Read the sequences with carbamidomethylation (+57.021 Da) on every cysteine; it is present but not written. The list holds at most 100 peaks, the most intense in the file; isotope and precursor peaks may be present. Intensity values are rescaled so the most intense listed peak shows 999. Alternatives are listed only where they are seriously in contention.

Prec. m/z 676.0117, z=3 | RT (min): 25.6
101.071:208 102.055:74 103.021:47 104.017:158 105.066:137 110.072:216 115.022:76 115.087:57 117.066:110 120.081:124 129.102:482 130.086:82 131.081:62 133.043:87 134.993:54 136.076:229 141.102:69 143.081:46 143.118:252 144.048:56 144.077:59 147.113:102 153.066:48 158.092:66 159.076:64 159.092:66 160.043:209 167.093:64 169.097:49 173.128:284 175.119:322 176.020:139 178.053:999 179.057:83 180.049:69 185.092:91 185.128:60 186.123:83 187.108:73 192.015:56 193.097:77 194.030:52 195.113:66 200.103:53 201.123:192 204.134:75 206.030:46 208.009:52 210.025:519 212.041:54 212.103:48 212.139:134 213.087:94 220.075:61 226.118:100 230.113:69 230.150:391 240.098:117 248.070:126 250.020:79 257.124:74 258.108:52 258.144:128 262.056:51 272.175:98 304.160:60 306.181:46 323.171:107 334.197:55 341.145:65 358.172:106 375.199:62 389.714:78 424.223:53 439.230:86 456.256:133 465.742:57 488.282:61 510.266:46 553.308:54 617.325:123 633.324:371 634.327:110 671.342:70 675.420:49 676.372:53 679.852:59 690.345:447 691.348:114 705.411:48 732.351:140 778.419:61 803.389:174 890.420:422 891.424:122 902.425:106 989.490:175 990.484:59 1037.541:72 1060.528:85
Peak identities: y1 = 175.119 | y2 = 304.160 | y3 = 375.199 | y4 = 488.282 | y5 = 617.325 | y6 = 732.351 | y7 = 803.389 | y8 = 890.420 | y9 = 989.490 | y10 = 1060.528 | b4 = 456.256 | b5 = 553.308 | b7 = 778.419 | b7++ = 389.714 | b10 = 1037.541 | y1-NH3 = 158.092 | y3-NH3 = 358.172 | b4-NH3 = 439.230 | b8-H2O++ = 424.223 | b10-H2O++ = 510.266 | internal-AVS = 258.144 | internal-QPP = 323.171 | Imm-Q = 101.071 | Imm-E = 102.055 | y8 isotope = 891.424 | y9 isotope = 990.484
Top hit: KAQQPPQSTAVSADEIAER (high, 99%)
Modified residues: none
Molecular formula: C84H140N26O32
Calculated mass: 2025.0127 Da
Mass error: +0.3 ppm
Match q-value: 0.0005
Observed mass: 2025.013 Da

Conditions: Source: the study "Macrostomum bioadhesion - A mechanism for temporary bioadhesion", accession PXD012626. The origin of the sample is Macrostomum lignano. Recorded for this sample: strain: DV1; material: adhesive footprints. Protein cleavage by trypsin. Instrument: Q Exactive, HCD.